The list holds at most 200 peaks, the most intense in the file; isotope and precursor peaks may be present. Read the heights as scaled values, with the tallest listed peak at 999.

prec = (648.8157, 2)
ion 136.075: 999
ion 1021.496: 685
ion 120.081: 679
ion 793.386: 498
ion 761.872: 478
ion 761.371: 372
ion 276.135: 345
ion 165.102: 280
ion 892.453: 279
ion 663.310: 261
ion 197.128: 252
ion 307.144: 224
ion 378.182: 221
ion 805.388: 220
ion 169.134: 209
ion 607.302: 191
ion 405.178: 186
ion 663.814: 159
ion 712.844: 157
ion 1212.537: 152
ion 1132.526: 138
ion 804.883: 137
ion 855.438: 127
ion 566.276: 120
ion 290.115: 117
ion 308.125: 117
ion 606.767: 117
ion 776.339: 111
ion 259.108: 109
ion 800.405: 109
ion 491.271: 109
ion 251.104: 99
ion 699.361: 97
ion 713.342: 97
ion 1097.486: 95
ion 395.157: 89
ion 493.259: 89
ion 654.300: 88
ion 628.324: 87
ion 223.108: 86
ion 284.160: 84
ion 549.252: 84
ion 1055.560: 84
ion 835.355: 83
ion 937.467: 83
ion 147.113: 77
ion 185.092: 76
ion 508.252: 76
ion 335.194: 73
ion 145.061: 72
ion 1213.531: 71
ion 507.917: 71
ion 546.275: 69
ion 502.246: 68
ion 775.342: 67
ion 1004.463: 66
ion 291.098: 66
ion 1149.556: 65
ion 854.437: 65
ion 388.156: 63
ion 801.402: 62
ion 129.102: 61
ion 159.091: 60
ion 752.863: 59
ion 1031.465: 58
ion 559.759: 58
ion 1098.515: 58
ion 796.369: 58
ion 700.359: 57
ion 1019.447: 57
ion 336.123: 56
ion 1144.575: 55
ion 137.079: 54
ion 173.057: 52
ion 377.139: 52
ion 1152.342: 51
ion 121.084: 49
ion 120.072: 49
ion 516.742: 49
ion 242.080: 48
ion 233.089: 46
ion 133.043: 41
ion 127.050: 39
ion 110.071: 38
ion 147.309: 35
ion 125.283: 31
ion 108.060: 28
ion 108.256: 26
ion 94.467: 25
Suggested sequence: FQEVWNSASTK (confidence 99%)
Modified residues: none | Formula: C58H85N15O19 | Protein match: Microneme protein 21 (TGRH88_042550, A0A7J6K0L7) | Position in protein: 249-259 | Taxon: Toxoplasma gondii | Order not shown by the fragments: S7-A8, S9-T10
Ions assigned: imm(F) 120.081 | imm(F)+i 121.084 | y1-H2O 129.102 | y1 147.113 | imm(W) 159.091 | b2-NH3 259.108 | b2 276.135 | y3 335.194 | b3-NH3 388.156 | b3 405.178 | y5 493.259 | y9-H2O(2+) 502.246 | y10-H2O(2+) 566.276 | y6 607.302 | y7 793.386 | y8 892.453 | y9-NH3 1004.463 | y9 1021.496 | b9-H2O 1031.465 | y10 1149.556

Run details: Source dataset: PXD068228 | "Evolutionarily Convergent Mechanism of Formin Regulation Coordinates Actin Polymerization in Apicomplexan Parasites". The sample analysed here came from Toxoplasma gondii ME49. Enzyme used for proteolysis: trypsin. Data were collected on Orbitrap Eclipse.